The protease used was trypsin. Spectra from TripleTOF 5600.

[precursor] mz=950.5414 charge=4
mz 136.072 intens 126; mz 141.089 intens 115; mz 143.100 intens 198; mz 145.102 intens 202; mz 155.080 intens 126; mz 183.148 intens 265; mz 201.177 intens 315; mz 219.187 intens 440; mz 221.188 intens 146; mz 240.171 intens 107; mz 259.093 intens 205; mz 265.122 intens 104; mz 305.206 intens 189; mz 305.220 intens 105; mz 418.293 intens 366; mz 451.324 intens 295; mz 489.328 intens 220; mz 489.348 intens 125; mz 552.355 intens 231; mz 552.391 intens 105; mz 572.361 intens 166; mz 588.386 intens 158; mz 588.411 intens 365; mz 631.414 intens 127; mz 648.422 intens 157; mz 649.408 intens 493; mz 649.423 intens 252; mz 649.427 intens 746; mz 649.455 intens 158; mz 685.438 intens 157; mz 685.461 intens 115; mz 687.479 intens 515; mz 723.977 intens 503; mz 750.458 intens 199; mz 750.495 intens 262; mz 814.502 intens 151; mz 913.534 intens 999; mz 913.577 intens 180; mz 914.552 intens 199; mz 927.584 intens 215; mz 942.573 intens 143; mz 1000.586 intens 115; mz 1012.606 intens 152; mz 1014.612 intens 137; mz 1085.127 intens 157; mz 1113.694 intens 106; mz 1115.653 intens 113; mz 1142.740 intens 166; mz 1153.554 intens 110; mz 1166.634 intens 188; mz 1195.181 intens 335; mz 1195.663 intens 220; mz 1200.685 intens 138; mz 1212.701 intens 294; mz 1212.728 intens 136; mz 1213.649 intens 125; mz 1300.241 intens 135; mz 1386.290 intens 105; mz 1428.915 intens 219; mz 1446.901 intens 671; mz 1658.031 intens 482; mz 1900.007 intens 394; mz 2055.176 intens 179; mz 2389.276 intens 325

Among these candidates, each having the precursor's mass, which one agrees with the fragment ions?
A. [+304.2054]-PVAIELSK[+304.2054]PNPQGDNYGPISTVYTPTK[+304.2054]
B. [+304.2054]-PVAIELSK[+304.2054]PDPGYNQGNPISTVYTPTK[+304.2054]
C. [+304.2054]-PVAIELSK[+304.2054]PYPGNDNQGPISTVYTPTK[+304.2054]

Chosen: A ([+304.2054]-PVAIELSK[+304.2054]PNPQGDNYGPISTVYTPTK[+304.2054]).

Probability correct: 0.99
Peak annotations:
* 451.324 = y1
* 552.355 = y2
* 572.361 = b3
* 631.414 = y3-H2O
* 649.423 = y3
* 685.461 = b4
* 723.977 = b8²⁺
* 750.458 = y4
* 814.502 = b5
* 913.534 = y5
* 927.584 = b6
* 1012.606 = y6
* 1014.612 = b7
* 1085.127 = b15²⁺
* 1166.634 = b16²⁺
* 1195.181 = b17²⁺
* 1200.685 = y8
* 1300.241 = b19²⁺
* 1428.915 = b8-H2O
* 1446.901 = b8
* 1658.031 = b10
* 1900.007 = y15-NH3
* 2055.176 = b14
* 2389.276 = b17